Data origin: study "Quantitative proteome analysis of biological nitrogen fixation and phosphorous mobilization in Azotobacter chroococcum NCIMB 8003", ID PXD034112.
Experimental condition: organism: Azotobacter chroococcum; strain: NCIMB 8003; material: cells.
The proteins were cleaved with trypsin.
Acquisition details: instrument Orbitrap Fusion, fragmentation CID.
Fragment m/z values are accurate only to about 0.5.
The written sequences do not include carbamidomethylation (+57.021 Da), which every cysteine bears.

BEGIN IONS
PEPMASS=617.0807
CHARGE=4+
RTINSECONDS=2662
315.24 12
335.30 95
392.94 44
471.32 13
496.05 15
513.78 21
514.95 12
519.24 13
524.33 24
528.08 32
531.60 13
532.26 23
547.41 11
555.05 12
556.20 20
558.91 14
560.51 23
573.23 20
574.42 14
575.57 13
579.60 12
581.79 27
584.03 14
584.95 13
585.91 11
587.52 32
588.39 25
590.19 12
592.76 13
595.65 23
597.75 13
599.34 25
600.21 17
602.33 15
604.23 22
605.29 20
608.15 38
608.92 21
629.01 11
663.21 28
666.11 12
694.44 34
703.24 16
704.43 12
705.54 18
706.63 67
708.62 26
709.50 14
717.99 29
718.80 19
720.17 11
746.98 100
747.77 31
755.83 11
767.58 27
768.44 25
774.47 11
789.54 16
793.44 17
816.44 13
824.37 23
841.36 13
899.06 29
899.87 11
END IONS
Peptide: VQDHTGRFIGIGEVGDDGRIAPR
Confidence: 0.99
Elemental formula: C105H169N35O34
Theoretical neutral mass: 2464.2571 Da
Error: +14.8 ppm
Cleavages seen: 4 of 22
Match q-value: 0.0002
Residues whose order the peaks leave open: V1-I9, G10-G12, E13-D16, G18-R23
Peak annotations: 315.24 [a3], 335.30 [y6^2], 392.94 [y7^2], 528.08 [b9^2], 592.76 [y11^2], 706.63 [y14^2], 841.36 [b16^2], 899.06 [b17^2]